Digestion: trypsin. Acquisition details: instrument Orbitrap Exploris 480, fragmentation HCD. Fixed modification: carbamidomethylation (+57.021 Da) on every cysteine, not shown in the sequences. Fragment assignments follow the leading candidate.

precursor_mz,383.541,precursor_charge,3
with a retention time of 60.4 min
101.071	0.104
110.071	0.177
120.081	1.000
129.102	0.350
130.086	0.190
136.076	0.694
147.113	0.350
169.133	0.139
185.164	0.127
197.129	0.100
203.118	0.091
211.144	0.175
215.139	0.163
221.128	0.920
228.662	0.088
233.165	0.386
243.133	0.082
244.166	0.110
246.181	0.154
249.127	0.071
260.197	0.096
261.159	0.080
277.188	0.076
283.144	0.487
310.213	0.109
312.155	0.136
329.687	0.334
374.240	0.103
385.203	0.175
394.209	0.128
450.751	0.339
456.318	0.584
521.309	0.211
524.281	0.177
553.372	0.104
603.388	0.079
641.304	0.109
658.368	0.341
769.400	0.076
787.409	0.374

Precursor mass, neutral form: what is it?
Applying (m/z − 1.00728) × 3 yields 1147.601 Da.

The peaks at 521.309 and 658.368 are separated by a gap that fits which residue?
gap=137.059; residue=histidine (H); residue mass=137.059

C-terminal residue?
Lysine (K)

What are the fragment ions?
mz,ion
147.113,y(1) +K
260.197,y(2) +L
374.240,y(3) +N
521.309,y(4) +F
261.159,y(4) 2+
658.368,y(5) +H
329.687,y(5) 2+
787.409,y(6) +E
394.209,y(6) 2+
450.751,y(7) 2+ +I
524.281,y(8) 2+ +F
129.102,y(1)-H2O
130.086,y(1)-NH3
769.400,y(6)-H2O
385.203,y(6)-H2O 2+
221.128,a(2)
215.139,int IE-CO
243.133,int IE
110.071,H immonium
120.081,F immonium

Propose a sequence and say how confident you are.
TFIEHFNLK (confidence 99%)

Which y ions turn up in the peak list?
y1, y2, y3, y4, y5, y6, y7 and y8.

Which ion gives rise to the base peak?
The signal at m/z 120.081 is annotated F immonium: the immonium ion of phenylalanine.

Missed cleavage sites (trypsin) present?
Missed cleavages: none.

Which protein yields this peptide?
Uncharacterized protein (GKD58_09135, A0A6I2NAT1, Parabacteroides distasonis), residues 109 to 117.